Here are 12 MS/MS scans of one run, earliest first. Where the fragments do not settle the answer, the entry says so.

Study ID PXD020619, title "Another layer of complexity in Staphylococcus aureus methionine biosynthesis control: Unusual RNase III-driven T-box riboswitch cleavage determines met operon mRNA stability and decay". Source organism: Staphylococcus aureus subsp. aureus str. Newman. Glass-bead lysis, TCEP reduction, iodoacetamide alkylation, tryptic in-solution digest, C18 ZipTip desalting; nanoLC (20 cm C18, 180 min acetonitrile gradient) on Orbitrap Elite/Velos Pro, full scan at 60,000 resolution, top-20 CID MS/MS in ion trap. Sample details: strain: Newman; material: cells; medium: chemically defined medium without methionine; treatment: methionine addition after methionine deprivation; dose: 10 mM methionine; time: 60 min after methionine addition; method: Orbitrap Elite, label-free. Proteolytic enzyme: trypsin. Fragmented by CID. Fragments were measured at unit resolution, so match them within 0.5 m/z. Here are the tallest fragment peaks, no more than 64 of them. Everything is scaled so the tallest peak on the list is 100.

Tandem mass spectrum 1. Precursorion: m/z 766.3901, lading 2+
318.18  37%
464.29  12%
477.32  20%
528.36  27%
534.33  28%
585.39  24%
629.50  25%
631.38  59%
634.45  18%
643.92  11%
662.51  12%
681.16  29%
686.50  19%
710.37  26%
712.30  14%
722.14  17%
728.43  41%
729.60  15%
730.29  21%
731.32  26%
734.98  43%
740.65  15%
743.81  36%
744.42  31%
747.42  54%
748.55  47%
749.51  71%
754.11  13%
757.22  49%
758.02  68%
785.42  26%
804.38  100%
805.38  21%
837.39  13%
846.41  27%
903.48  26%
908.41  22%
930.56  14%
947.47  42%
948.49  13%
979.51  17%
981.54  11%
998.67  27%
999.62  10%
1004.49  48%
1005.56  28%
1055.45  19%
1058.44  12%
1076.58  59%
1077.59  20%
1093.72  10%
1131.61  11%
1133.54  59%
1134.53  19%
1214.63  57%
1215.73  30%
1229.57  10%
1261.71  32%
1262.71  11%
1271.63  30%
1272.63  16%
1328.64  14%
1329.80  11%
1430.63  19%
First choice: no confident match

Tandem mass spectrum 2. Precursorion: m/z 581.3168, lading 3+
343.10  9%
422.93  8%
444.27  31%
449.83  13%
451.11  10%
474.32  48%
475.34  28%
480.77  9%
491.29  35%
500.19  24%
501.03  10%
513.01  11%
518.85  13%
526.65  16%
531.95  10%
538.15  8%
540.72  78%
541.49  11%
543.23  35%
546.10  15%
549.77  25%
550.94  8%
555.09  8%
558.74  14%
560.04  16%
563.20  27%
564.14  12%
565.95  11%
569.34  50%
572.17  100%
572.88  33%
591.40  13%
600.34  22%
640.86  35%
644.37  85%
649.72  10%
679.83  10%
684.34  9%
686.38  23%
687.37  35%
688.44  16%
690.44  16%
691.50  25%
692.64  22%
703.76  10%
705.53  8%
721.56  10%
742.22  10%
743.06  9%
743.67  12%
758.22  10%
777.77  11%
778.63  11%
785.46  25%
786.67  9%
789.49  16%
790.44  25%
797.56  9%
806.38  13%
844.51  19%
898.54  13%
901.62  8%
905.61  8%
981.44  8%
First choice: [Carbamidomethyl]-KEGNEGLLTVTVPAEK
Confidence: 35%
Also possible: K[Carbamidomethyl]EGNEGLLTVTVPAEK - 15%; KEGNE[Carbamidomethyl]GLLTVTVPAEK - 5%; KE[Carbamidomethyl]GNEGLLTVTVPAEK - 5%
Fragment matches for the first candidate: 422.93: y8++; 444.27: y4+; 449.83: b8++; 491.29: b9-H2O++; 500.19: b9++; 543.23: y5+; 549.77: b10++; 600.34: b11++; 640.86: b12-H2O++; 644.37: y6+; 686.38: y13++; 785.46: b7+; 844.51: y8+; 898.54: b8+; 981.44: b9-H2O+

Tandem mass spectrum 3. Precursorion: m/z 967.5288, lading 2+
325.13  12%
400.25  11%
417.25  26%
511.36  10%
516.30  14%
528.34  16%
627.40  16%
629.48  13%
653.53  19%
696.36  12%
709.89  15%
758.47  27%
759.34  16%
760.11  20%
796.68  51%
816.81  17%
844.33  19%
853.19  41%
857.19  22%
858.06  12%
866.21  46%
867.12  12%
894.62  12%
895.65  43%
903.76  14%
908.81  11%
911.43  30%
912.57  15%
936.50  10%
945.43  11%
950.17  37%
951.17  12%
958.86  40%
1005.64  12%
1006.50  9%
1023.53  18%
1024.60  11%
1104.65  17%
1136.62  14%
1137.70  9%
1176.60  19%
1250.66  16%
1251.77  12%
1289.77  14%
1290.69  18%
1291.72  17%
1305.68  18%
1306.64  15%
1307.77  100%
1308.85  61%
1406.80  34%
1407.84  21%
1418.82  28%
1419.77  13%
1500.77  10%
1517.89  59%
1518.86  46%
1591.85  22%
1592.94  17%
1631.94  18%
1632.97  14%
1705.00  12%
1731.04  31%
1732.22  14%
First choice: [Carbamidomethyl]-ATIGQVGNLQHELVNVGK
Confidence: 85%
Fragment matches: 325.13: b3-H2O+; 400.25: b4+; 417.25: y4+; 511.36: b5-NH3+; 516.30: y5+; 528.34: b5+; 627.40: b6+; 629.48: y6+; 653.53: b12++; 709.89: b13++; 758.47: y7+; 759.34: y7+ M+1; 796.68: y15++; 853.19: y16++; 866.21: b16++; 895.65: y8+; 903.76: y17++; 911.43: b9+; 912.57: b9+ M+1; 958.86: parent-H2O++; 1023.53: y9+; 1024.60: y9+ M+1; 1136.62: y10+; 1137.70: y10+ M+1; 1176.60: b11+; 1250.66: y11+; 1251.77: y11+ M+1; 1289.77: y12-H2O+; 1290.69: y12-NH3+; 1291.72: y12-NH3+ M+1; 1305.68: b12+; 1306.64: b12+ M+1; 1307.77: y12+; 1308.85: y12+ M+1; 1406.80: y13+; 1407.84: y13+ M+1; 1418.82: b13+; 1419.77: b13+ M+1; 1500.77: b14-NH3+; 1517.89: b14+; 1518.86: b14+ M+1; 1591.85: y15+; 1592.94: y15+ M+1; 1631.94: b15+; 1632.97: b15+ M+1; 1705.00: y16+; 1731.04: b16+; 1732.22: b16+ M+1

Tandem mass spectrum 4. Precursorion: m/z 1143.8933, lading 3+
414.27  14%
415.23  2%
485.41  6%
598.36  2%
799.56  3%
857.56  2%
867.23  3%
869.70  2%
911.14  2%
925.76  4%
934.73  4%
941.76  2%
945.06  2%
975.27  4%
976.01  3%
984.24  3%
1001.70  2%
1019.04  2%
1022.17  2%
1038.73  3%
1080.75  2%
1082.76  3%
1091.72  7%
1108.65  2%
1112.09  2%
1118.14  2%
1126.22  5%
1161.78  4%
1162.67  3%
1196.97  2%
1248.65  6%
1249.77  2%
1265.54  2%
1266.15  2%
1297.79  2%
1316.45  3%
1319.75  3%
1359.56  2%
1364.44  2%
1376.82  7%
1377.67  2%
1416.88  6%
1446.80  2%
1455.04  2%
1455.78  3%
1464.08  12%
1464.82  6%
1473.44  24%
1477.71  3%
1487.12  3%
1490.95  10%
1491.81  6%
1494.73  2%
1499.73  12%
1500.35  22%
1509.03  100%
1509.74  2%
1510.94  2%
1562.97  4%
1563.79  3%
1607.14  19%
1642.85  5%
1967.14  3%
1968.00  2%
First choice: TIVFNTNHQELD[Dehydrated]GSETVVSGASC[Carbamidomethyl]TTNSLAPVAK
Confidence: 10%
Also possible: TIVFNTNHQELDGSET[Dehydrated]VVSGASC[Carbamidomethyl]TTNSLAPVAK - 10%; TIVFNTNHQELDGSE[Dehydrated]TVVSGASC[Carbamidomethyl]TTNSLAPVAK - 10%; TIVFNTNHQELDGS[Dehydrated]ETVVSGASC[Carbamidomethyl]TTNSLAPVAK - 5%
Fragment matches for the first candidate: 414.27: y4+; 415.23: y4+ M+1; 485.41: y5+; 799.56: y8+; 925.76: b17-H2O++; 934.73: b17++; 975.27: b18-H2O++; 984.24: b18++; 1001.70: y10+; 1038.73: b9-NH3+; 1082.76: b21-H2O++; 1091.72: b21++; 1126.22: b22-H2O++; 1161.78: y11+; 1162.67: y11+ M+1; 1248.65: y12+; 1249.77: y12+ M+1; 1297.79: b11+; 1316.45: b25++; 1319.75: y13+; 1364.44: b26-H2O++; 1416.88: b27++; 1464.08: y15+; 1473.44: b28++; 1499.73: b29-H2O++; 1509.03: b29++; 1562.97: y16+; 1563.79: y16+ M+1; 1607.14: b31++; 1967.14: b18+; 1968.00: b18+ M+1

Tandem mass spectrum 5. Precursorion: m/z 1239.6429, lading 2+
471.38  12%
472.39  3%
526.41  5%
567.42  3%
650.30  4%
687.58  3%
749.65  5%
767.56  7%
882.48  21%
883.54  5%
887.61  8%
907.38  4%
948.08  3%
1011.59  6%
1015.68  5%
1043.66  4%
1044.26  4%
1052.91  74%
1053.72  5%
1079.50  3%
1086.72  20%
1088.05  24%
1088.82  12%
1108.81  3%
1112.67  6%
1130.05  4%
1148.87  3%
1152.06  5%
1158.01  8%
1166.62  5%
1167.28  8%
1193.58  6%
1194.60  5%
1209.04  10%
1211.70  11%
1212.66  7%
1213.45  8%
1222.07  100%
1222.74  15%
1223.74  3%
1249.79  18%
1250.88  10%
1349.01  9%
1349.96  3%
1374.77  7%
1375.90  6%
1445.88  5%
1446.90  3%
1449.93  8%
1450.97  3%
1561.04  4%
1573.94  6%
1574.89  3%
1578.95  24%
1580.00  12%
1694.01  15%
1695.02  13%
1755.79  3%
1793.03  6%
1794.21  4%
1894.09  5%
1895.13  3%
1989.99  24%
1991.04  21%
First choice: W[Oxidation]TAPLTVDETVYAQSLTDKPVK
Confidence: 75%
Fragment matches: 471.38: y4+; 567.42: b5-H2O+; 687.58: y6+; 767.56: b7-H2O+; 882.48: b8-H2O+; 887.61: y8+; 1011.59: b9-H2O+; 1015.68: y9+; 1043.66: y19-H2O++; 1052.91: y19++; 1086.72: y10+; 1088.05: y20++; 1112.67: b10-H2O+; 1211.70: b11-H2O+; 1212.66: b11-H2O+ M+1; 1249.79: y11+; 1250.88: y11+ M+1; 1349.01: y12+; 1349.96: y12+ M+1; 1374.77: b12-H2O+; 1375.90: b12-H2O+ M+1; 1445.88: b13-H2O+; 1446.90: b13-H2O+ M+1; 1449.93: y13+; 1450.97: y13+ M+1; 1561.04: y14-H2O+; 1573.94: b14-H2O+; 1578.95: y14+; 1580.00: y14+ M+1; 1694.01: y15+; 1695.02: y15+ M+1; 1793.03: y16+; 1794.21: y16+ M+1; 1894.09: y17+; 1895.13: y17+ M+1; 1989.99: b18-H2O+

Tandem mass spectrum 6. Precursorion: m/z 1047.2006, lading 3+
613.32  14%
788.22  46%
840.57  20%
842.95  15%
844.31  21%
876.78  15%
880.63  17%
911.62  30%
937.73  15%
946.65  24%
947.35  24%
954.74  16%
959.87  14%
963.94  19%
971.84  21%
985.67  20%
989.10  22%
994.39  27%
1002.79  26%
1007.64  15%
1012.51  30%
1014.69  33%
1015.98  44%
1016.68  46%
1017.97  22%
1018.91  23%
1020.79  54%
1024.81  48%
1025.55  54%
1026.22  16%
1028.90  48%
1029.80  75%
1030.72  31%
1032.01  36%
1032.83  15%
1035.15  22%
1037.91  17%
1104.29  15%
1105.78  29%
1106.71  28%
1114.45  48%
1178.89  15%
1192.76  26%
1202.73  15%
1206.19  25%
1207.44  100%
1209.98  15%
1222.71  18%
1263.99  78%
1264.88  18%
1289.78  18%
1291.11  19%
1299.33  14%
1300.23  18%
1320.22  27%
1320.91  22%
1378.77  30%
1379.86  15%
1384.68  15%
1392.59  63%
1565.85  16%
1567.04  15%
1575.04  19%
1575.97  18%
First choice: SVDAQIIGEHGDTELPVWSH[Carbamidomethyl]ANIAGQPLK
Confidence: 90%
Fragment matches: 613.32: y6+; 788.22: y14++; 840.57: y8+; 911.62: y9+; 959.87: y17++; 1017.97: b19++; 1105.78: y10+; 1114.45: y20++; 1178.89: y21++; 1192.76: y11+; 1207.44: y22++; 1222.71: b12+; 1263.99: y23++; 1320.22: y24++; 1378.77: y12+; 1379.86: y12+ M+1; 1384.68: y25++; 1392.59: b26++; 1565.85: b15+; 1567.04: b15+ M+1; 1575.04: y14+; 1575.97: y14+ M+1

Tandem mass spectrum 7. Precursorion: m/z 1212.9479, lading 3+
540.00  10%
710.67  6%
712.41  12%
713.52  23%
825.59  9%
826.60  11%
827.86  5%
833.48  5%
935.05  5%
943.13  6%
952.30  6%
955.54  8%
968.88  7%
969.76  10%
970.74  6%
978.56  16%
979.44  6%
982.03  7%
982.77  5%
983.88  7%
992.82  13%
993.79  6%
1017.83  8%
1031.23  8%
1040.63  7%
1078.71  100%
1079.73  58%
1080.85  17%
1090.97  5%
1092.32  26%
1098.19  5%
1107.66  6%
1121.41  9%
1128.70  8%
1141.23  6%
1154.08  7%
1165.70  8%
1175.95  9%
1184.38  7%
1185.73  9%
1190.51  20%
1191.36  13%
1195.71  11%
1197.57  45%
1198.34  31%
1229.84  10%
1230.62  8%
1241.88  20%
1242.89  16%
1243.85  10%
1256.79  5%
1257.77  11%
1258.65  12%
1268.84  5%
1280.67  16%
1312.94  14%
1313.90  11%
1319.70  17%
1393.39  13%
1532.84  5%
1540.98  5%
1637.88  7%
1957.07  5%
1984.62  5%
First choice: M[Oxidation]FS[Dehydrated]PSPAHFGAEPNSNTNVIDLAYPGVLPVVNKR
Confidence: 15%
Also possible: M[Oxidation]FSPS[Dehydrated]PAHFGAEPNSNTNVIDLAYPGVLPVVNKR - 15%
Fragment matches for the first candidate: 540.00: y10++; 712.41: y6+; 713.52: y13++; 825.59: y7+; 827.86: y15++; 943.13: b18++; 992.82: b19++; 1078.71: y10+; 1079.73: y10+ M+1; 1092.32: y31+++; 1128.70: b11+; 1154.08: b22-H2O++; 1241.88: y11+; 1242.89: y11+ M+1; 1257.77: b12+; 1312.94: y12+; 1313.90: y12+ M+1; 1319.70: y25++ or b25-H2O++; 1540.98: y14+

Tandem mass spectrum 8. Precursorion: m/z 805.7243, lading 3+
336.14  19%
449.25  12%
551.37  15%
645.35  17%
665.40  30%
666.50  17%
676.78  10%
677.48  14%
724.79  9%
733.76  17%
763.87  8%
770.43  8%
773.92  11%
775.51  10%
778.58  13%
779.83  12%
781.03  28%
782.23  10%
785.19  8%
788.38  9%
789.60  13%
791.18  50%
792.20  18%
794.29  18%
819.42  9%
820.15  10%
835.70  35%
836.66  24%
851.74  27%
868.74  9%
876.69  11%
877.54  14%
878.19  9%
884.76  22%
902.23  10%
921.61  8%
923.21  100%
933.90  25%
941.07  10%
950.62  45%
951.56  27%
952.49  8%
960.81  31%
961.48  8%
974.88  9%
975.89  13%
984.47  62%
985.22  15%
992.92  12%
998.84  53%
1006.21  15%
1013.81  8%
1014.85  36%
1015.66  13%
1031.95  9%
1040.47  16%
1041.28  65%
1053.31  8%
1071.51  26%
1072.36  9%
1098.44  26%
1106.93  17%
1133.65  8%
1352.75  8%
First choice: [Carbamidomethyl]-YDITIEKDSDDLDGLNYLAGK
Confidence: 70%
Fragment matches: 336.14: b2+; 449.25: b3+; 551.37: y5+; 645.35: b5-H2O+; 665.40: y6+; 666.50: y6+ M+1; 676.78: b11++; 733.76: b12++; 778.58: y7+; 791.18: b13++; 819.42: b14++; 835.70: y8+; 836.66: y8+ M+1; 933.90: y17++; 950.62: y9+; 951.56: y9+ M+1; 984.47: y18++; 1014.85: b17++; 1040.47: y19++; 1106.93: b19++; 1352.75: b11+

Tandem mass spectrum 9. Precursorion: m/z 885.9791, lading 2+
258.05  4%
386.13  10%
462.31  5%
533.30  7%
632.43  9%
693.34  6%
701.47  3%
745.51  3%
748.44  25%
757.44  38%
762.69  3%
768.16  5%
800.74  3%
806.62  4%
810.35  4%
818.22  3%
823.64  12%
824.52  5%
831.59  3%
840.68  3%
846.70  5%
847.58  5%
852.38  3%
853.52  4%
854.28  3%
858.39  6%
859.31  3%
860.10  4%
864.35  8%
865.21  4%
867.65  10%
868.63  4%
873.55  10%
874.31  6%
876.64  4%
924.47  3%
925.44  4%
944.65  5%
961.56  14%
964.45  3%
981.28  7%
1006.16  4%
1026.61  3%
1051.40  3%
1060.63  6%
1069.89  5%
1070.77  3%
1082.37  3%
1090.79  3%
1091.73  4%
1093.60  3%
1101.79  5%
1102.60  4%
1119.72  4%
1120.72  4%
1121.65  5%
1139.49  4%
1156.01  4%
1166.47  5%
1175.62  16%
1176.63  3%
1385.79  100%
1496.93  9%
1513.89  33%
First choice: [Carbamidomethyl]-TVQPIDVDTIVASVEK
Confidence: 75%
Fragment matches: 386.13: b3+; 462.31: y4+; 533.30: y5+; 632.43: y6+; 745.51: y7+; 748.44: y14-H2O++; 757.44: y14++; 810.35: b7+; 925.44: b8+; 961.56: y9+; 1026.61: b9+; 1060.63: y10+; 1121.65: b10-H2O+; 1139.49: b10+; 1175.62: y11+; 1176.63: y11+ M+1; 1385.79: y13+; 1496.93: y14-NH3+; 1513.89: y14+

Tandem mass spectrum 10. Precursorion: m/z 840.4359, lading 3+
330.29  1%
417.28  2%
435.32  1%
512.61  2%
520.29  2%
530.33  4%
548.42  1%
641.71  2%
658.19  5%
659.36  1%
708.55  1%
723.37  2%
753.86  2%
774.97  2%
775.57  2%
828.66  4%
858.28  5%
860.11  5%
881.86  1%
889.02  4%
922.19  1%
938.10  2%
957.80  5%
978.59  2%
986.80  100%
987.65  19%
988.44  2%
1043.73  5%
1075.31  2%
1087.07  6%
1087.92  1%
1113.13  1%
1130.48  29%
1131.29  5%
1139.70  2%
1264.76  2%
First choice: FLSSLPVGGIGLDFVH[Carbamidomethyl]DNGYNLK
Confidence: 25%
Also possible: FLSSLPVGGIGLDFVHD[Carbamidomethyl]NGYNLK - 5%; FLSSLPVGGLGLDFVHD[Carbamidomethyl]NGYNLK - 5%
Fragment matches for the first candidate: 417.28: b4-H2O+; 530.33: b5-H2O+; 658.19: y18+++; 753.86: y21+++; 774.97: y13++; 858.28: b9+; 860.11: y15++; 986.80: y18++; 1130.48: b21++ or y21++

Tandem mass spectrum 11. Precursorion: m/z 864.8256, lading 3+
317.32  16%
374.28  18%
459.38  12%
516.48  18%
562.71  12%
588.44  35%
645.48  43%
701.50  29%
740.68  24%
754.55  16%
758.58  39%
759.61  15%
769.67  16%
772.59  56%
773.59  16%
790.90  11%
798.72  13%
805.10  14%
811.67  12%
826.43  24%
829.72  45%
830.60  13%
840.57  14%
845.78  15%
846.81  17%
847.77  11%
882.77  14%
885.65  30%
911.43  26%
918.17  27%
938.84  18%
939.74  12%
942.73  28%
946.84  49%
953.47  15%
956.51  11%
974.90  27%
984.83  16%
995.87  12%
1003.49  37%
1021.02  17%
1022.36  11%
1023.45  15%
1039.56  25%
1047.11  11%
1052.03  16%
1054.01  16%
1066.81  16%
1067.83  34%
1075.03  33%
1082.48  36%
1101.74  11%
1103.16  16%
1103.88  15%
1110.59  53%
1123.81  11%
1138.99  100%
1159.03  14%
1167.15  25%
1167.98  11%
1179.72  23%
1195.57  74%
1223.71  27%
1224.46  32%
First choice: [Carbamidomethyl]-KVVQDQIALAINEEVLALEAAGIK
Confidence: 30%
Also possible: KVVQDQIALAINE[Carbamidomethyl]EVLALEAAGIK - 25%; KVVQDQIALAINEE[Carbamidomethyl]VLALEAAGIK - 10%
Fragment matches for the first candidate: 317.32: y3+; 459.38: y5+; 562.71: b10++; 588.44: y6+; 701.50: y7+; 740.68: b13++; 754.55: y8-H2O+; 772.59: y8+; 773.59: y8+ M+1; 805.10: b14++; 845.78: b15-H2O++; 885.65: y9+; 946.84: b17++; 984.83: y10+; 1003.49: b18++; 1067.83: b19++; 1103.16: b20++; 1123.81: b10+; 1138.99: b21++; 1167.15: b22++; 1223.71: b23++

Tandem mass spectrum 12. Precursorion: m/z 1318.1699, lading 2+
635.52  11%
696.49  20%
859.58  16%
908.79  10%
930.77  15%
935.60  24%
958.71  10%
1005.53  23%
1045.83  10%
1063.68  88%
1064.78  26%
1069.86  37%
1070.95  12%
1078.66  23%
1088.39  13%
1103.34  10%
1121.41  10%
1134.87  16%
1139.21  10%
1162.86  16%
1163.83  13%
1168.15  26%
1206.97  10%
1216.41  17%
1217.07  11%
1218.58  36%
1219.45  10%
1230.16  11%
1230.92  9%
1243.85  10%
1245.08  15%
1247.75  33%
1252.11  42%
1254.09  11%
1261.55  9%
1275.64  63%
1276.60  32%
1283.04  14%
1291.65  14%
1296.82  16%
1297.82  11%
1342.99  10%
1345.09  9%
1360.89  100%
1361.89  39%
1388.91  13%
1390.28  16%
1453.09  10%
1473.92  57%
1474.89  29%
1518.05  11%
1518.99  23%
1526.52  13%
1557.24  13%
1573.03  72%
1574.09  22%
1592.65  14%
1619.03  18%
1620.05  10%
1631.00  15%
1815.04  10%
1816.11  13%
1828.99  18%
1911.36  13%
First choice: [Delta:H(2)C(2)]-M[Oxidation]SQVFQEINQIIVKPLDEIYAD
Confidence: 85%
Fragment matches: 635.52: b5+; 935.60: y8+; 1005.53: b8+; 1063.68: y9+; 1064.78: y9+ M+1; 1134.87: b19++; 1162.86: y10+; 1163.83: y10+ M+1; 1216.41: b20++; 1247.75: b10+; 1252.11: b21++; 1275.64: y11+; 1276.60: y11+ M+1; 1360.89: b11+; 1361.89: b11+ M+1; 1388.91: y12+; 1473.92: b12+; 1474.89: b12+ M+1; 1573.03: b13+; 1574.09: b13+ M+1; 1631.00: y14+